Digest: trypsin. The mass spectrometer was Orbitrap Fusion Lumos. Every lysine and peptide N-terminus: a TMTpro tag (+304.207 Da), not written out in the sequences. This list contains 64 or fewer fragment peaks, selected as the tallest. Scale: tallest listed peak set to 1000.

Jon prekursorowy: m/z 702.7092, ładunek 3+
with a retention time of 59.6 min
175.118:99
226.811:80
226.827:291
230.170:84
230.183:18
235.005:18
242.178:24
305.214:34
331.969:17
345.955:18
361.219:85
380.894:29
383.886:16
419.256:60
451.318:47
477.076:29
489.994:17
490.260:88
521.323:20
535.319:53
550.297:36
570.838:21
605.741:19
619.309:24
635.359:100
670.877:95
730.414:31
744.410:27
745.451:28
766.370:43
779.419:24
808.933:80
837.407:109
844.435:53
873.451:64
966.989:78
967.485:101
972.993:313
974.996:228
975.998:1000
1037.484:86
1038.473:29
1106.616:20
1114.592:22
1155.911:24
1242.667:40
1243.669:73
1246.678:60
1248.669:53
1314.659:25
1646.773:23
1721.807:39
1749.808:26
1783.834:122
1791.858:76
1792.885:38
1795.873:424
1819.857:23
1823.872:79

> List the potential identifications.
NMSKAEAFEESVR
Match probability: 99%

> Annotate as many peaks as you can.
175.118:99 y1+
226.811:80 ?
226.827:291 ?
230.170:84 ?
230.183:18 ?
235.005:18 ?
242.178:24 ?
305.214:34 whole tag
331.969:17 ?
345.955:18 ?
361.219:85 y3+
380.894:29 ?
383.886:16 ?
419.256:60 b1+
451.318:47 ?
477.076:29 ?
489.994:17 ?
490.260:88 y4+
521.323:20 ?
535.319:53 b4++
550.297:36 b2+
570.838:21 b5++
605.741:19 ?
619.309:24 y5+
635.359:100 b6++
670.877:95 b7++
730.414:31 ?
744.410:27 b8++
745.451:28 ?
766.370:43 y6+
779.419:24 ?
808.933:80 b9++
837.407:109 y7+
844.435:53 y12++
873.451:64 b10++
966.989:78 ?
967.485:101 ?
972.993:313 ?
974.996:228 ?
975.998:1000 ?
1037.484:86 y9+
1038.473:29 ?
1106.616:20 ?
1114.592:22 ?
1155.911:24 ?
1242.667:40 ?
1243.669:73 ?
1246.678:60 ?
1248.669:53 ?
1314.659:25 ?
1646.773:23 ?
1721.807:39 ?
1749.808:26 ?
1783.834:122 ?
1791.858:76 ?
1792.885:38 ?
1795.873:424 ?
1819.857:23 ?
1823.872:79 ?

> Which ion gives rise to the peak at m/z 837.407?
The peak at m/z 837.407 is the ion y7+, which here means the last 7 residues (AFEESVR), charge 1+.

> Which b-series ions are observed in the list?
b1, b2, b4, b5, b6, b7, b8, b9 and b10.